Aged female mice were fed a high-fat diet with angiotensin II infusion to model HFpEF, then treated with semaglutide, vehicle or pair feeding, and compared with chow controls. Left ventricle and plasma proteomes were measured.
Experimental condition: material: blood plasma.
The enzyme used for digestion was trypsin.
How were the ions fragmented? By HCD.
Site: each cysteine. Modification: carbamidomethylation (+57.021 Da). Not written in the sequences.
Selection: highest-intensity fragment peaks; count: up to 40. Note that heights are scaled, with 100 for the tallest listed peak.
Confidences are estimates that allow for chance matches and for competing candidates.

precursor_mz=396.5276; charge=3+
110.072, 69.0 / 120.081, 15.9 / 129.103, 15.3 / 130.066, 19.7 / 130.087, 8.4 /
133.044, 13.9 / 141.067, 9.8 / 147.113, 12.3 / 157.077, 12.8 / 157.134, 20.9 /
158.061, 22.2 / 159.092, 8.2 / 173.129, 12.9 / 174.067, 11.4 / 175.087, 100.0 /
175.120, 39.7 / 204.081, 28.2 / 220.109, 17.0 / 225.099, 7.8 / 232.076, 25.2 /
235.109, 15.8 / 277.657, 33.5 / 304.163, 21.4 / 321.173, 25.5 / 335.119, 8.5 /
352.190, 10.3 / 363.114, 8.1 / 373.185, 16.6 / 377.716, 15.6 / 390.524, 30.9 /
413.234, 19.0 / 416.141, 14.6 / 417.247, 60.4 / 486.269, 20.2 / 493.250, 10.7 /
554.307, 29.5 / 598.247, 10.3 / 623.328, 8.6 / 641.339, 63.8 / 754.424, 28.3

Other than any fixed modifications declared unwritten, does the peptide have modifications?
Yes, it has oxidation on W1.

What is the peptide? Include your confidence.
W[Oxidation]CALSHLER [very likely, 90%]

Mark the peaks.
175.120 y1, 304.163 y2, 417.247 y3, 554.307 y4, 277.657 y4²⁺, 641.339 y5, 321.173 y5²⁺, 754.424 y6, 377.716 y6²⁺, 413.234 y7²⁺, 493.250 y8²⁺, 363.114 b2, 623.328 y5-H2O, 416.141 b3-H2O, 175.087 a1, 335.119 a2, 390.524 prec-H2O³⁺, 204.081 int CA-CO, 225.099 int SH, 232.076 int CA, 110.072 Imm-H, 133.044 Imm-C(cam), 159.092 Imm-W

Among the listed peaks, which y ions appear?
y1, y2, y3, y4, y5, y6, y7 and y8.

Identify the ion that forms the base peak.
That's a1 at m/z 175.087, in other words the first residue (W), charge 1+, minus CO.